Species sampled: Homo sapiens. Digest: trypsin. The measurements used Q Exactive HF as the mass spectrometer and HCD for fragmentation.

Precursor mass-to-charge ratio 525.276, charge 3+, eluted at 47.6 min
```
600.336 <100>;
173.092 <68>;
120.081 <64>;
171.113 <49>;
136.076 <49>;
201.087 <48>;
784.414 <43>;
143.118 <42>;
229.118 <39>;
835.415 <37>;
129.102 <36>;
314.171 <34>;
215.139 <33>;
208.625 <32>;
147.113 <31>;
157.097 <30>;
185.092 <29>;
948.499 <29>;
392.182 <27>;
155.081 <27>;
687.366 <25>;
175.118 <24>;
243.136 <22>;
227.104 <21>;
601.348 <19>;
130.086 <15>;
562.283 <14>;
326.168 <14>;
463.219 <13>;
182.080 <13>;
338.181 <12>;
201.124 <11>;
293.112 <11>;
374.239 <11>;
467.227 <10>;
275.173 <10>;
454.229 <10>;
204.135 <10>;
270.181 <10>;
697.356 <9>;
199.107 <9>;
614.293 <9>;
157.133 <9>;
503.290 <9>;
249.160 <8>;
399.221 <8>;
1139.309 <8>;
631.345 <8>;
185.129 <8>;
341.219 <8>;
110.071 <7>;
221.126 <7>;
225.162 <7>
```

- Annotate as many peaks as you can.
    147.113 y1
  275.173 y2
  374.239 y3
  503.290 y4
  600.336 y5
  687.366 y6
  784.414 y7
  171.113 b2
  270.181 b3
  399.221 b4
  562.283 b5
  129.102 y1-H2O
  130.086 y1-NH3
  243.136 y4-H2O++
  143.118 a2
  326.168 int(LDP)
  392.182 int(VEY)
  454.229 int(PEVQ)
  463.219 int(AVEY)
  136.076 imm(Y)

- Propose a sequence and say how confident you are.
  1. VAVEYLDPSPEVQK - 0.99

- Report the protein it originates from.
  Mitotic checkpoint protein BUB3 (BUB3, O43684), residues 203 to 216.

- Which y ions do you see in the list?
  y1, y2, y3, y4, y5, y6 and y7.

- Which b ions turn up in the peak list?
  b2, b3, b4 and b5.